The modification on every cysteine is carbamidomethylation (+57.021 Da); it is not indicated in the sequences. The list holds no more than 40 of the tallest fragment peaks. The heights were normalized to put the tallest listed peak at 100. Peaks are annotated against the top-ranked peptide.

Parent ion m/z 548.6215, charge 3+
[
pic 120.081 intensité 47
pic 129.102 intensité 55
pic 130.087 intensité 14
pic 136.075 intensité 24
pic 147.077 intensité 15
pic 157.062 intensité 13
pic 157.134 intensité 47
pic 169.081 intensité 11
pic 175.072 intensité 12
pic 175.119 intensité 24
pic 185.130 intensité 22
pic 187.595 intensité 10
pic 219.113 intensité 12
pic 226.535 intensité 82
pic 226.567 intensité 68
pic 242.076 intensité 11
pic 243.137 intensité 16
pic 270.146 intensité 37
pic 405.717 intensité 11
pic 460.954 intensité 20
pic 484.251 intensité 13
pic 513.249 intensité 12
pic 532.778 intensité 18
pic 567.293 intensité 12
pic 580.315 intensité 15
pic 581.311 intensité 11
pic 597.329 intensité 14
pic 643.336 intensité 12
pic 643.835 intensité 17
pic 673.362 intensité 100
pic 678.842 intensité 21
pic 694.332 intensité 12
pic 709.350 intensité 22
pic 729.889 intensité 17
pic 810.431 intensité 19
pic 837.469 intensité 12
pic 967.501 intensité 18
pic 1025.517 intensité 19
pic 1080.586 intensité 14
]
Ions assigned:
- 120.081: imm(F)
- 147.077: a2
- 157.062: b2-H2O
- 175.072: b2
- 175.119: y1
- 270.146: b3-H2O
- 405.717: y7++
- 643.336: y11++
- 643.835: y11++ M+1
- 673.362: y6
- 678.842: y12++
- 810.431: y7
- 1025.517: y9
Sequence: SSLAFLNTHPATTQR
Confidence: confident, 99%
PTMs: none
Elemental formula: C71H114N22O23
Calculated monoisotopic mass: 1642.8427 Da
Explained intensity: 37%
Protein match: Peptidase M48 domain-containing protein (FOMPIDRAFT_1025277, S8DUE6)
Protein positions: 312-326
Precursor neutral mass: 1642.843 Da

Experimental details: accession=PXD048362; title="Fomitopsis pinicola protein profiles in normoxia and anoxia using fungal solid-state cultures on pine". Biological source: Fomitopsis pinicola. Protein digestion was performed with trypsin. The instrument used was Orbitrap Exploris 480.